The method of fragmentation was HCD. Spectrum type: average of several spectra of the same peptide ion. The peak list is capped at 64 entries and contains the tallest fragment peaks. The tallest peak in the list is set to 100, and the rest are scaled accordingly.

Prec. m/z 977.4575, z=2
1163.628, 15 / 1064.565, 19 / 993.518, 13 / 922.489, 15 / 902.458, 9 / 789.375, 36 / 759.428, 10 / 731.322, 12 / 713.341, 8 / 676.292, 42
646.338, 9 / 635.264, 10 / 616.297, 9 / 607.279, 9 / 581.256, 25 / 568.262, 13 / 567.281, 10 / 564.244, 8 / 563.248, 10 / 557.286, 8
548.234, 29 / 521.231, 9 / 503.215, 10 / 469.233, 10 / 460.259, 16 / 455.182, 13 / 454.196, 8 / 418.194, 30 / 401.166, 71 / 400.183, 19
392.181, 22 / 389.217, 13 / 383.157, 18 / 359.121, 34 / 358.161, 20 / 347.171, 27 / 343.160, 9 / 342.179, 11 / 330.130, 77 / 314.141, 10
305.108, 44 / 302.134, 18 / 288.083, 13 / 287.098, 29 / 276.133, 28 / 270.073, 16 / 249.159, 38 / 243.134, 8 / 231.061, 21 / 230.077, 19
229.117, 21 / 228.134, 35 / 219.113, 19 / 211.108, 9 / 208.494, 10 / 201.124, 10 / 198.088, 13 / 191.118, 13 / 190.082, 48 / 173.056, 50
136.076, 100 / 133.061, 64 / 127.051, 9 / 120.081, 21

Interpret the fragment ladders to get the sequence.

The precursor ion (m/z 977.4575, charge 2+) has a neutral mass of 1952.900 Da.

y ladder as read from the C-terminus, with water plus a proton (19.018) as the base:
y1 133.061: +114.043 = N
y2 190.082: +57.021 = G
y3 305.108: +115.026 = D
y4 418.194: +113.086 = L/I
y5 581.256: +163.062 = Y
Gap from the last y ion to MH+: 1372.65 = residues left unassigned

b series | from N-terminus | start H+ (1.007):
b2 231.061: +230.054 = maybe D + D
b3 330.130: +99.069 = V
b4 401.166: +71.036 = A
b5 548.234: +147.068 = F
b6 676.292: +128.058 = Q
b7 789.375: +113.083 = L/I
b8 902.458: +113.083 = L/I

Joining the ladders at b 902.458 and y 581.256: 471.20 = residues left unassigned

Result: <gap 230.054>VAFQLL<gap 471.20>YLDGN, incomplete where a mass is shown. Mass does not tell L from I, so L stands for either.

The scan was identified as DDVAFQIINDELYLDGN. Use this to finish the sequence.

- DD: calculated 230.054, observed 230.054
- NDEL: calculated 471.197, observed 471.20
Total: 1952.900 Da calculated, 1952.900 Da from the precursor.

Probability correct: 99%
Fragment ions: [(120.081, "immonium F"), (133.061, "y1"), (136.076, "immonium Y"), (173.056, "y2-NH3"), (190.082, "y2"), (191.118, "AF-CO internal"), (201.124, "LD-CO internal"), (219.113, "AF internal"), (228.134, "IN internal"), (229.117, "LD internal"), (230.077, "ND internal"), (231.061, "b2"), (243.134, "EL internal"), (276.133, "FQ internal"), (287.098, "y3-H2O"), (288.083, "y3-NH3"), (302.134, "a3"), (305.108, "y3"), (330.130, "b3"), (343.160, "IND internal"), (347.171, "AFQ internal"), (358.161, "DEL internal"), (359.121, "NDE internal"), (383.157, "b4-H2O"), (389.217, "FQI internal"), (392.181, "YLD internal"), (400.183, "y4-H2O"), (401.166, "b4"), (418.194, "y4"), (460.259, "AFQI internal"), (521.231, "DELY internal"), (548.234, "b5"), (563.248, "y5-H2O"), (581.256, "y5"), (676.292, "b6"), (789.375, "b7"), (902.458, "b8")]